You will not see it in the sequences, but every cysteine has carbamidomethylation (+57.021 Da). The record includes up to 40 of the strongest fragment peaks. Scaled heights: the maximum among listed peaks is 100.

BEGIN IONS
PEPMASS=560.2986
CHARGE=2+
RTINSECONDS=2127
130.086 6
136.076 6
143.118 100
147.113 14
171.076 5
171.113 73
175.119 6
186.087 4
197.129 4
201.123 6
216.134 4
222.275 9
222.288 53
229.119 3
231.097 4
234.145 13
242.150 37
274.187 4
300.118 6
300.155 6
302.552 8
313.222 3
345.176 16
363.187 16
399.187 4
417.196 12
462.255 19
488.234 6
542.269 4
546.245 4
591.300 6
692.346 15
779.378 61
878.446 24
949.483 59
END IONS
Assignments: 147.113 -> y1 +K | 234.145 -> y2 +S | 363.187 -> y3 +E | 462.255 -> y4 +V | 591.300 -> y5 +E | 692.346 -> y6 +T | 779.378 -> y7 +S | 878.446 -> y8 +V | 949.483 -> y9 +A | 171.113 -> b2 +AV | 242.150 -> b3 +A | 130.086 -> y1-NH3 | 216.134 -> y2-H2O | 345.176 -> y3-H2O | 143.118 -> a2 | 201.123 -> int. EV-CO | 229.119 -> int. EV | 231.097 -> int. TE | 417.196 -> int. VSTE
Possible peptides:
1) AVAVSTEVESK [99%]
Formula: C47H82N12O19 | Error: +0.7 ppm | Matched intensity: 79% | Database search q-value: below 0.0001 | Species: Cajanus cajan | Order taken from the database: A1-V2

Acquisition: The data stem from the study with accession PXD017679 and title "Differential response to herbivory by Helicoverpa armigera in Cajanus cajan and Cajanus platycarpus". The material is from Cajanus cajan. Sample details: material: leaf. Enzyme: trypsin. Mass spectrometer used: Q Exactive HF.